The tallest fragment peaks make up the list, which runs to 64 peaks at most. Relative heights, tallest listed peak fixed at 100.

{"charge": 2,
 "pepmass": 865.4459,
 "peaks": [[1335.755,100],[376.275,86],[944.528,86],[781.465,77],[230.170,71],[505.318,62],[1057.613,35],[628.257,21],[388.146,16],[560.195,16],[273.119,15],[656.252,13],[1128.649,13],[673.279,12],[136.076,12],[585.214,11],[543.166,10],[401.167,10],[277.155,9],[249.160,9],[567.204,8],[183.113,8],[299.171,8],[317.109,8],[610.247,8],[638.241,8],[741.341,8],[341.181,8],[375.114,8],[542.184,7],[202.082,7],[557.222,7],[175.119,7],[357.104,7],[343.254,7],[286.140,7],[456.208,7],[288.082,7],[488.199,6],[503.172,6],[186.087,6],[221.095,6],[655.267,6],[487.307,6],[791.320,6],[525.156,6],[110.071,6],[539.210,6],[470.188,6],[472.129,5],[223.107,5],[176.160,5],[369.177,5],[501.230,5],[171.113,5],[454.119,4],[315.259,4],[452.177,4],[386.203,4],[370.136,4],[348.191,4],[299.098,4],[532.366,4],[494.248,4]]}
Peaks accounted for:
136.076,Y immonium
171.113,b2
186.087,int(NA)
202.082,int(SN)
230.170,cleaved tag
249.160,int(LY-28)
273.119,int(SNA)
277.155,int(LY)
286.140,b3
288.082,int(GDD)
299.098,int(DSN-18)
299.171,int(NAL)
317.109,int(DSN)
348.191,int(ALY)
375.114,int(GDDS)
376.275,y1
386.203,int(SNAL)
388.146,int(DSNA)
401.167,b4
470.188,b5-18
487.307,y2-18
488.199,b5
505.318,y2
585.214,b6-17
655.267,b7-18
656.252,b7-17
673.279,b7
781.465,y4
944.528,y5
1057.613,y6
1128.649,y7
Rank 1: IGDDSNALYLYEK[TMT6plex] (prob. 0.99)
PTMs: a TMT 6/10/11-plex tag on K13
Theoretical neutral mass: 1728.8773 Da
Intensity explained: 66%
Protein: Bacterial non-heme ferritin (ftnA, Q99SZ3)
Protein positions: 144-156
Organism: Staphylococcus aureus
Precursor neutral mass: 1728.877 Da
Residues whose order the peaks leave open: I1-G2, L10-Y11

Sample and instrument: Sampled organism(s): Staphylococcus aureus. Sample details: tmt mix: ticagrelor doses and temperatures (2D thermal proteome profiling). Digestion of the proteins employed trypsin. Analysis was carried out on Q Exactive.